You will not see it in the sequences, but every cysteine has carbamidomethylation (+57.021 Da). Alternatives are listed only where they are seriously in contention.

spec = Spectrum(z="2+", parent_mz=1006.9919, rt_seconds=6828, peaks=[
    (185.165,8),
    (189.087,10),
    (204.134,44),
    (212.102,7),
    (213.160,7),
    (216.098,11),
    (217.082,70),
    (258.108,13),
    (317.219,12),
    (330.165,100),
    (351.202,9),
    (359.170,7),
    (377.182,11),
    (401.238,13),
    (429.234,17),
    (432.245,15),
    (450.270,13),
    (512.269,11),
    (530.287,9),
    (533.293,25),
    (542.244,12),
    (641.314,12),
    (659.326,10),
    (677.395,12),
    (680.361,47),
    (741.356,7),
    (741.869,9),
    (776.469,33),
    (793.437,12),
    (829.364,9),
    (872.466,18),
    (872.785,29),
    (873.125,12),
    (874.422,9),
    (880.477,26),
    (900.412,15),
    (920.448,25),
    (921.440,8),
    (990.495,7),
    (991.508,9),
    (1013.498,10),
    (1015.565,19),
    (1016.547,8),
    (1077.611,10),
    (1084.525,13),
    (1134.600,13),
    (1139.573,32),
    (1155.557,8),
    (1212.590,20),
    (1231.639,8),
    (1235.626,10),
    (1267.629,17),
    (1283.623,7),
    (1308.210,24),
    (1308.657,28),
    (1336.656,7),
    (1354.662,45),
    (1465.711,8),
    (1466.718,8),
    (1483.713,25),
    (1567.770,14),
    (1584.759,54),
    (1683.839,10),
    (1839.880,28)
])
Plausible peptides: {"SELVTESQMQSIFTDIGK": "99%"}
Elemental formula: C86H141N21O32S
Theoretical neutral mass: 2011.9772 Da
Share of listed intensity explained: 59%
Cleavages seen: 14 of 17
Order taken from the database: S1-E2, M9-Q10, G17-K18
Annotated peaks: {"204.134": "y2 +GK", "317.219": "y3 +I", "432.245": "y4 +D", "533.293": "y5 +T", "680.361": "y6 +F", "793.437": "y7 +I", "880.477": "y8 +S", "1139.573": "y10 +MQ", "1267.629": "y11 +Q", "1354.662": "y12 +S", "1483.713": "y13 +E", "1584.759": "y14 +T", "1683.839": "y15 +V", "217.082": "b2 +SE", "330.165": "b3 +L", "429.234": "b4 +V", "530.287": "b5 +T", "659.326": "b6 +E", "874.422": "b8 +SQ", "991.508": "y9-NH3", "1336.656": "y12-H2O", "1465.711": "y13-H2O", "512.269": "b5-H2O", "641.314": "b6-H2O", "189.087": "a2", "401.238": "a4", "185.165": "internal-LV-CO", "213.160": "internal-LV", "216.098": "internal-SQ", "1466.718": "y13-H2O iso1"}

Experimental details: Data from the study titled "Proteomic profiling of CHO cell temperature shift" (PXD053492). Biological source: Cricetulus griseus. Conditions of this sample: strain: CHO-K1 (monoclonal antibody producing); material: cells; medium: SFM-II; treatment: 37 °C (no shift). The protease here was trypsin. For these measurements the instrument was Orbitrap Eclipse and fragmentation was done by HCD.